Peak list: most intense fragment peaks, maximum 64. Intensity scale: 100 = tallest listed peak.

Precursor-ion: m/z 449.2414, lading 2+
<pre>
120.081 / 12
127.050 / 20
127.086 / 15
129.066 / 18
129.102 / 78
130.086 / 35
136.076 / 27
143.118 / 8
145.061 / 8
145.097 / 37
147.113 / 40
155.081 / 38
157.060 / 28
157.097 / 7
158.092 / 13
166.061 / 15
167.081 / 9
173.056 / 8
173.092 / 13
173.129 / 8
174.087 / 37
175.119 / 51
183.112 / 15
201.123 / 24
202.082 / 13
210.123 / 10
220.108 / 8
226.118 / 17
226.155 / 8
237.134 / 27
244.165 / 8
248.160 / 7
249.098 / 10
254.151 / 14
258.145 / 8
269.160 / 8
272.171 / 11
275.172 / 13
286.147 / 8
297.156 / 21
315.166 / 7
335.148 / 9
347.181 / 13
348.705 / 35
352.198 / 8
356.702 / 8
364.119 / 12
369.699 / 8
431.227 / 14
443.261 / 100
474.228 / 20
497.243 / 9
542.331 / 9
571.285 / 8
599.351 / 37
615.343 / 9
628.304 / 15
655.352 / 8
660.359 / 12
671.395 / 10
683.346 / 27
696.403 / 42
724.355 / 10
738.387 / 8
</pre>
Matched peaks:
ion	m/z
y(1)	147.113
y(3)	275.172
y(5)	443.261
y(6)	542.331
y(7)	599.351
y(8)	696.403
y(8)^2	348.705
b(2)	202.082
y(1)-H2O	129.102
y(1)-NH3	130.086
y(2)-NH3	201.123
y(3)-NH3	258.145
a(2)	174.087
int PAG	226.118
int PGV	254.151
int PAGA	297.156
Best candidate: NSPGVPAGAK (99%)
Monoisotopic mass: 896.4716 Da
Bond coverage: 6 of 9
Protein match: Golgin subfamily A member 2 (Golga2, Q921M4)
Position in protein: 36-45
Species: Mus musculus

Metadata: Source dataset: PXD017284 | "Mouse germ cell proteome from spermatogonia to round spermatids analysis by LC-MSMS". The sample originates from Mus musculus. Sample details: material: male germ cells; time: round spermatids; fraction: fraction 1. Protein cleavage by trypsin. Instrument and fragmentation method: Q Exactive HF, HCD.